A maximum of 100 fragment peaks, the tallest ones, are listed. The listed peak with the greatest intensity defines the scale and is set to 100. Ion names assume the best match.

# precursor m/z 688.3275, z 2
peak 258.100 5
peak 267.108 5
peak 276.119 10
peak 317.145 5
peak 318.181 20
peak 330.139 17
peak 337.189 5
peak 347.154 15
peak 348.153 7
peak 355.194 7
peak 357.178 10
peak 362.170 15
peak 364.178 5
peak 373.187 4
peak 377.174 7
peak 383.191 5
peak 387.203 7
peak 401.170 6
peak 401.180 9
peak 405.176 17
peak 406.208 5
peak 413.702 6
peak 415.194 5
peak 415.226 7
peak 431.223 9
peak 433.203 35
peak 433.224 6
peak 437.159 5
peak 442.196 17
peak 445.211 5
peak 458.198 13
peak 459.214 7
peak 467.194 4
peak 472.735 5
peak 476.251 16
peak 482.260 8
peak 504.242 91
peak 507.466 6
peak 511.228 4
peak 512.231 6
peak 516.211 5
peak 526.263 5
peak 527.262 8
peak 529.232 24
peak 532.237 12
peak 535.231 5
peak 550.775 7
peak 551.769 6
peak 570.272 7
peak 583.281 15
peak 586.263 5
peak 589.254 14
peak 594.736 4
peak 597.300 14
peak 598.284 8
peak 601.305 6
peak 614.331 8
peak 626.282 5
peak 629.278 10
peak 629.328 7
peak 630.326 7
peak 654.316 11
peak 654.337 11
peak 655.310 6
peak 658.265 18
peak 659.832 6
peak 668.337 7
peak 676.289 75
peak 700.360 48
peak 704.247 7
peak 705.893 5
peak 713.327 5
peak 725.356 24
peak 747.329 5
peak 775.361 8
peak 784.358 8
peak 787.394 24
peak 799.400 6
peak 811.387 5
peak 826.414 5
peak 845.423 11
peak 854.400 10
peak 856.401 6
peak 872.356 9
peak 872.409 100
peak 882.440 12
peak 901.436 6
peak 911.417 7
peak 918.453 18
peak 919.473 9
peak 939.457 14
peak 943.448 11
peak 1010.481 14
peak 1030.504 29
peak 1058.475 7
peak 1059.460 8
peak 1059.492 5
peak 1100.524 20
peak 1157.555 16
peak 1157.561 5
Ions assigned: y3+ (276.119), y4+ (347.154), y6+ (532.237), y7+ (589.254), y8+ (676.289), y9+ (775.361), y10+ (872.409), y11+ (943.448), y12+ (1058.475), y13+ (1157.555), b3+ (318.181), b4+ (433.203), b5+ (504.242), b6+ (601.305), b7+ (700.360), b8+ (787.394), b10+ (901.436), b12+ (1100.524), b13+ (1157.561), y10-H2O+ (854.400), b4-H2O+ (415.194), b6-H2O+ (583.281), b9-H2O+ (826.414), a5+ (476.251), internal SGGQ (330.139), internal FVD (362.170), internal VDAP (383.191), internal PVSGGQ (526.263)
Candidate: AFVDAPVSGGQAGAE
Match probability: 99%
Modified residues: none; Elemental formula: C59H90N16O22; Precursor mass error: -0.8 ppm; Explained intensity: 50%; Backbone bonds with an ion: 12 of 14; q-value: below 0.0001; Taxon: Caulobacter vibrioides; Observed mass: 1374.640 Da; Cleavage: one end was not made by the enzyme

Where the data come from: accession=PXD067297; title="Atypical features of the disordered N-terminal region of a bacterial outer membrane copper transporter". The biological material was derived from Caulobacter vibrioides NA1000. Recorded for this sample: strain: NA1000; medium: PYE. Proteolysis: trypsin. Acquired on timsTOF Pro.